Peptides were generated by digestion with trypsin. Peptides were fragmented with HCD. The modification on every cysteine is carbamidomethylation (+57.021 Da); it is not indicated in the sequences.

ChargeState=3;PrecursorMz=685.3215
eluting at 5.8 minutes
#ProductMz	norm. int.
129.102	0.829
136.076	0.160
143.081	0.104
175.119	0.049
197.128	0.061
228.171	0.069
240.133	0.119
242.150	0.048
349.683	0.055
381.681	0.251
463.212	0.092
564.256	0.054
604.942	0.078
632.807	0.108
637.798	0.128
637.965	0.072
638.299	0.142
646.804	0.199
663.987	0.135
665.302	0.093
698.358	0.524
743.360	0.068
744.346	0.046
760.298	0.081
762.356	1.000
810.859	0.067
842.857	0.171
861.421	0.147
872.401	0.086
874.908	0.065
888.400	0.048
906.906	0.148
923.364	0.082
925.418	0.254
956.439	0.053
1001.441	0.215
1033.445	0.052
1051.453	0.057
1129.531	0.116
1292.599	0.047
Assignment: AAVKDEEEEKYPTQM[Oxidation]NR [99%]
Calculated mass: 2052.9422 Da
Error: +0.2 ppm
Share of listed intensity explained: 77%
Bonds covered: 11 of 16
Order not shown by the fragments: D5-E7, Q14-N16
Fragment matches: 136.08 (immonium Y) | 143.08 (b2) | 175.12 (y1) | 228.17 (VK internal) | 242.15 (b3) | 349.68 (y6-CH4SO²⁺) | 381.68 (y6²⁺) | 463.21 (y7²⁺) | 564.26 (y4) | 604.94 (y14³⁺) | 637.80 (b11-H2O²⁺) | 637.97 (y15³⁺) | 638.30 (y15³⁺+i) | 646.80 (b11²⁺) | 663.99 (precursor-CH4SO³⁺) | 665.30 (y5) | 698.36 (y6-CH4SO) | 743.36 (b7) | 744.35 (y6-H2O) | 762.36 (y6) | 810.86 (y13-CH4SO²⁺) | 842.86 (y13²⁺) | 861.42 (y7-CH4SO) | 872.40 (b8) | 874.91 (y14-CH4SO²⁺) | 906.91 (y14²⁺) | 925.42 (y7) | 956.44 (y15²⁺) | 1001.44 (b9) | 1129.53 (b10) | 1292.60 (b11)